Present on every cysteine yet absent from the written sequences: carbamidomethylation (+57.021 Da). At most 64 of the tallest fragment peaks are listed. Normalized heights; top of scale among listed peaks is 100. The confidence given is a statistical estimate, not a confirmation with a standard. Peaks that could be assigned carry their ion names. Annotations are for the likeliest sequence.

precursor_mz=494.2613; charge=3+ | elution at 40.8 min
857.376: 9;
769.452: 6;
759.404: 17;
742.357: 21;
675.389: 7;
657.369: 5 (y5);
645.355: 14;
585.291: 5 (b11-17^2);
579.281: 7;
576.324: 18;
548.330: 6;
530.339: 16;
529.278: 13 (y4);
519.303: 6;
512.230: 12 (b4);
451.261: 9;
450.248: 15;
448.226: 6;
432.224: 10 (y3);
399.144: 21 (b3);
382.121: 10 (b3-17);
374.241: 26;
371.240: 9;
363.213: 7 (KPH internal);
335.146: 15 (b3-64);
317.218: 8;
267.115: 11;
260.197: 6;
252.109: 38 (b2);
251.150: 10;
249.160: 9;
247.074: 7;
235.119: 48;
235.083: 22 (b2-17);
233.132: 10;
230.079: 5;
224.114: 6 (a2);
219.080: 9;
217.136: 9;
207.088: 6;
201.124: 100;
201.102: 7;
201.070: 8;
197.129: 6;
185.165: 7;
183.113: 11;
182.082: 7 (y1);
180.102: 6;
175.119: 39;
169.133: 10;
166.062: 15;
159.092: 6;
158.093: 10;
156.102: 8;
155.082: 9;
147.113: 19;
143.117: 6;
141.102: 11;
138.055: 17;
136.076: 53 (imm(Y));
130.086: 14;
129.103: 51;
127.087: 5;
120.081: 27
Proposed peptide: NHM(ox)LVGGVKPHLY
Reliability: secure, 99%
Alternative assignments: none in contention
PTMs: oxidation on M3; Formula: C67H105N19O17S; Calculated monoisotopic mass: 1479.7657 Da; Precursor error: -2.4 ppm; Explained intensity: 24%; Bond coverage: 7 of 12; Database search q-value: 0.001; Protein: Dihydroorotase (pyrC, B4EYX5); Position in protein: 210-222; Protein's organism: Proteus mirabilis

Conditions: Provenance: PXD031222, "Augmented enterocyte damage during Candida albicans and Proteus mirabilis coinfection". Organisms in this study: Candida albicans and Proteus mirabilis HI4320. Sample conditions: strain: HI4320; medium: KBM cell culture medium; treatment: none (unconditioned medium); time: 5 h. Digestion enzyme: trypsin. Acquired on Q Exactive HF.